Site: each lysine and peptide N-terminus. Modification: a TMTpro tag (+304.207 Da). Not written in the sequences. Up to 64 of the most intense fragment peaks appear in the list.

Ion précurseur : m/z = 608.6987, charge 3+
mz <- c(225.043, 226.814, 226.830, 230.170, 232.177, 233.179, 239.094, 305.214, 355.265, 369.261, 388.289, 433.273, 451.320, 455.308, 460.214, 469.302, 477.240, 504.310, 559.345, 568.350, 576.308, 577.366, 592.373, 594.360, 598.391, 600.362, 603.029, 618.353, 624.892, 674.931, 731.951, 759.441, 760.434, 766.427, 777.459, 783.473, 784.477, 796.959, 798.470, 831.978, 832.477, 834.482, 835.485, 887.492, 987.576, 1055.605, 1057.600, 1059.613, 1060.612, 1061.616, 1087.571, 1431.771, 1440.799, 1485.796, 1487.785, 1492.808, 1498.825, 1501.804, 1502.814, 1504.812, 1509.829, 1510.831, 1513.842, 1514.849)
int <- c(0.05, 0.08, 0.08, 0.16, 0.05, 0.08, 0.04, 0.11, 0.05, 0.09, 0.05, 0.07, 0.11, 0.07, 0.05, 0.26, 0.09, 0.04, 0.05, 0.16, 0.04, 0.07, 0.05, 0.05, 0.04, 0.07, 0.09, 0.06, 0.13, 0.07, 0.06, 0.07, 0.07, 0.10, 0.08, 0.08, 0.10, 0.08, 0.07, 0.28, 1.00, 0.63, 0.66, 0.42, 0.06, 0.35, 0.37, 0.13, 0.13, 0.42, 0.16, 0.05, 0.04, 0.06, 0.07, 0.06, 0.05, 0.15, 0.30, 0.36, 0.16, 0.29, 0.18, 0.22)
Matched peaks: 305.214 (cleaved tag), 369.261 (b1^2+), 460.214 (y4-17), 469.302 (b3^2+), 477.240 (y4), 559.345 (b5-18^2+), 568.350 (b5^2+), 576.308 (y5), 624.892 (b6^2+), 887.492 (y8), 1087.571 (y10)
Best candidate: KAEPTLVNTSR
Est. probability: 99%
Precursor mass error: -1.1 ppm
Explained intensity: 16%
Bond coverage: 5 of 10
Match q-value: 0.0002
Source protein: Lipoprotein releasing system transmembrane protein (lolC, Q6MMY1)
Protein positions: 80-90
Species: Bdellovibrio bacteriovorus
Neutral mass: 1823.074 Da
Order not fixed by the main ion series: A2-E3, P4-T5, N8-R11

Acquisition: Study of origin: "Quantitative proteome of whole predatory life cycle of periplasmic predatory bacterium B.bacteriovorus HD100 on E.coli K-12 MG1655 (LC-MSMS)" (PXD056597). Organism(s): Bdellovibrio bacteriovorus HD100. Experimental condition: strain: HD100 and K-12 MG1655; material: cell pellet; genotype: wild type; medium: Ca/HEPES buffer. The proteins underwent trypsin digestion. Recorded on Orbitrap Fusion Lumos.